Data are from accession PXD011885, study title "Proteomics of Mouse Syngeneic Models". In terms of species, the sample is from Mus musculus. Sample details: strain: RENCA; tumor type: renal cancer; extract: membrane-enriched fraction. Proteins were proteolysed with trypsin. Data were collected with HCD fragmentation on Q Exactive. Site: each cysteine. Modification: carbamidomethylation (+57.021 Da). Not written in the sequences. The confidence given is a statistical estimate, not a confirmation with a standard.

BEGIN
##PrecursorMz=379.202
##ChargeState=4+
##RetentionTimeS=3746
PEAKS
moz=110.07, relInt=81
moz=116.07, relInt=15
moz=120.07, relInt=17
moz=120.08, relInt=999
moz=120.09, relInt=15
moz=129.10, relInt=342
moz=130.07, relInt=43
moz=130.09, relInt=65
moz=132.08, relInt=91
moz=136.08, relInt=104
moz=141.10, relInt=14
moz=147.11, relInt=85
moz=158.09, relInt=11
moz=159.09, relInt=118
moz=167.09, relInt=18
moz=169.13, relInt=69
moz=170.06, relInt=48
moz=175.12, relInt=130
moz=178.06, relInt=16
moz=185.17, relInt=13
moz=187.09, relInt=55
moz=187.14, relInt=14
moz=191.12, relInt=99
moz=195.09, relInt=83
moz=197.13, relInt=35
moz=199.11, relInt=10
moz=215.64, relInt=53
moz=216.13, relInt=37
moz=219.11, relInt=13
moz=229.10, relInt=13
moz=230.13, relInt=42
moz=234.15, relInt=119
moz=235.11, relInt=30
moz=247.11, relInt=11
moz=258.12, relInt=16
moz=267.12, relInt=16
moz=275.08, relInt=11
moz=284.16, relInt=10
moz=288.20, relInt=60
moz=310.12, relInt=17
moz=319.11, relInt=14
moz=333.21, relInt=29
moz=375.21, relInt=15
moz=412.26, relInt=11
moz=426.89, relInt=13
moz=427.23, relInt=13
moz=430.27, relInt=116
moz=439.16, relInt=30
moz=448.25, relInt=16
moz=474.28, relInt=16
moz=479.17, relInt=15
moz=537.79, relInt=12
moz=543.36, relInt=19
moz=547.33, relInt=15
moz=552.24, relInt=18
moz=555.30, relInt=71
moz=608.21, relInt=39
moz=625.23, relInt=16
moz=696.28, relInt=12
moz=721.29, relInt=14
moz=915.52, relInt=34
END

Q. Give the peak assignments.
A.
147.11,y1
234.15,y2
333.21,y3
430.27,y4
215.64,y4^2
915.52,y8
555.30,y10^2
219.11,b2
129.10,y1-H2O
130.09,y1-NH3
216.13,y2-H2O
412.26,y4-H2O
191.12,a2
167.09,GH-CO internal
169.13,PV-CO internal
195.09,GH internal
197.13,PV internal
230.13,AW-CO internal
258.12,AW internal
284.16,PVS internal
310.12,GHD internal
439.16,GHDE internal
110.07,imm H
120.08,imm F
159.09,imm W

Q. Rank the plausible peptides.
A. FAWGHDELKPVSK
How sure: secure

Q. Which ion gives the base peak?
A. m/z 120.08 is identified as imm F, representing the immonium ion of phenylalanine.

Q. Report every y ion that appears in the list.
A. y1, y2, y3, y4, y8 and y10.

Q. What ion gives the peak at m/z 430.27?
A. Peak m/z 430.27 -> y4: the last 4 residues (PVSK), charge 1+.

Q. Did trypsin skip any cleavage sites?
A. None.